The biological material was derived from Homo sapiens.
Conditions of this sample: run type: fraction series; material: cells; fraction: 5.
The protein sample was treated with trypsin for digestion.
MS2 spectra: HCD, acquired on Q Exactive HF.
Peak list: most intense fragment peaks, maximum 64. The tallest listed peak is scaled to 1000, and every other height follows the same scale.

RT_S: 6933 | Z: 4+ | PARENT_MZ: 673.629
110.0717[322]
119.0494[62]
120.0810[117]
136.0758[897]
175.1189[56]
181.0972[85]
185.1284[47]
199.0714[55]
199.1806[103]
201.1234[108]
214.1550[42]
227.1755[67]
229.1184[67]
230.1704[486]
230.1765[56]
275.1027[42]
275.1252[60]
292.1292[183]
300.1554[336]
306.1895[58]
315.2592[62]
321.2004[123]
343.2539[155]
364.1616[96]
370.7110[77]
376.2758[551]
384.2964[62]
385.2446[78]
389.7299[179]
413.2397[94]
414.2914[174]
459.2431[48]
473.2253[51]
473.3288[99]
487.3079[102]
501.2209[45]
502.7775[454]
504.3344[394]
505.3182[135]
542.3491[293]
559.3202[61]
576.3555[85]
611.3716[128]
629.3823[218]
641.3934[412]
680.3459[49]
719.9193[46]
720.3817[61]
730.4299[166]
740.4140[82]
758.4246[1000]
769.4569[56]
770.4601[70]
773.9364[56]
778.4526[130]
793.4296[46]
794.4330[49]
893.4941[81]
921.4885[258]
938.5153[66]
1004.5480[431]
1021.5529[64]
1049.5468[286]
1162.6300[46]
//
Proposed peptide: [+229.1629]-LAQSEYQLLADIIPEHHQK[+229.1629]
Reliability: confident
PTMs: a TMT 6/10/11-plex tag on the N-terminus and a TMT 6/10/11-plex tag on K19
Explained intensity: 84%
Backbone bonds with an ion: 14 of 18
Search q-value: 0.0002
From protein: Exocyst complex component 7 (EXOC7, Q9UPT5)
Protein positions: 374-392
Protein's organism: Homo sapiens
Precursor neutral mass: 2690.487 Da
Order not fixed by the main ion series: L9-I12, P14-E15
Fragment matches: 376.2758 [y1], 504.3344 [y2], 641.3934 [y3], 321.2004 [y3++], 778.4526 [y4], 389.7299 [y4++], 1004.5480 [y6], 502.7775 [y6++], 559.3202 [y7++], 343.2539 [b1], 414.2914 [b2], 542.3491 [b3], 629.3823 [b4], 758.4246 [b5], 921.4885 [b6], 1049.5468 [b7], 1162.6300 [b8], 487.3079 [y2-NH3], 611.3716 [b4-H2O], 740.4140 [b5-H2O], 315.2592 [a1], 730.4299 [a5], 893.4941 [a6], 1021.5529 [a7], 185.1284 [LA internal], 199.1806 [LL-CO internal], 201.1234 [DI-CO internal], 227.1755 [LL internal], 229.1184 [DI internal], 275.1252 [HH internal], 292.1292 [YQ internal], 300.1554 [LAD internal], 364.1616 [PEH internal], 413.2397 [LLAD internal], 501.2209 [PEHH internal], 110.0717 [immonium H], 136.0758 [immonium Y], 230.1704 [whole tag]